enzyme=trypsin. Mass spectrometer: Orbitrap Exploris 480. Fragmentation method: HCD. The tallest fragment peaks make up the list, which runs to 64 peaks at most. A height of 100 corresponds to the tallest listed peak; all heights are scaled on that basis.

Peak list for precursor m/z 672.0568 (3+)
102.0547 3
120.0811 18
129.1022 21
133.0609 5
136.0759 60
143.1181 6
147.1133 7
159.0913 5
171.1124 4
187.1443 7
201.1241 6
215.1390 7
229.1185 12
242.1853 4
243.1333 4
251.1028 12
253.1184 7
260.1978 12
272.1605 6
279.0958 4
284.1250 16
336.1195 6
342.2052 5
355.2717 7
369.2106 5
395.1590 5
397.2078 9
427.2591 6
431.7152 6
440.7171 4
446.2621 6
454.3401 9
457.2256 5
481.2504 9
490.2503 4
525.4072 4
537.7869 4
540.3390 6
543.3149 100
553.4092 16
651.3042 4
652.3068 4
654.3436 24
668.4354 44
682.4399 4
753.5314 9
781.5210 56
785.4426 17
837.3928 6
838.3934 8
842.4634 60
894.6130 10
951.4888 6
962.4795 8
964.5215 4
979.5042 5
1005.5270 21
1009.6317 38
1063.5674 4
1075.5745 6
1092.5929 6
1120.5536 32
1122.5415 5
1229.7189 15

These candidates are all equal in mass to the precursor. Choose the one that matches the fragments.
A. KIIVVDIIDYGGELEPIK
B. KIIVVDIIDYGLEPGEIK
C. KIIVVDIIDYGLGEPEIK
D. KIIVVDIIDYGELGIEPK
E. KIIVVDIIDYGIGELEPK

Answer: B
b and y ions matched: 15 for A, 18 for B, 15 for C, 16 for D and 14 for E.

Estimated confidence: 0.99
Peak identities:
| m/z | ion |
|---|---|
| 147.1133 | y1 |
| 260.1978 | y2 |
| 446.2621 | y4 |
| 543.3149 | y5 |
| 272.1605 | y5++ |
| 785.4426 | y7 |
| 842.4634 | y8 |
| 1005.5270 | y9 |
| 1120.5536 | y10 |
| 242.1853 | b2 |
| 355.2717 | b3 |
| 454.3401 | b4 |
| 553.4092 | b5 |
| 668.4354 | b6 |
| 781.5210 | b7 |
| 894.6130 | b8 |
| 1009.6317 | b9 |
| 1229.7189 | b11 |
| 129.1022 | y1-H2O |
| 654.3436 | y6-H2O |
| 143.1181 | internal GL-CO |
| 171.1124 | internal GL |
| 201.1241 | internal DI-CO |
| 215.1390 | internal LE-CO |
| 229.1185 | internal DI |
| 243.1333 | internal LE |
| 251.1028 | internal DY-CO |
| 279.0958 | internal DY |
| 284.1250 | internal EPG |
| 336.1195 | internal DYG |
| 342.2052 | internal DII |
| 397.2078 | internal GLEP |
| 427.2591 | internal IVVD |
| 102.0547 | imm E |
| 136.0759 | imm Y |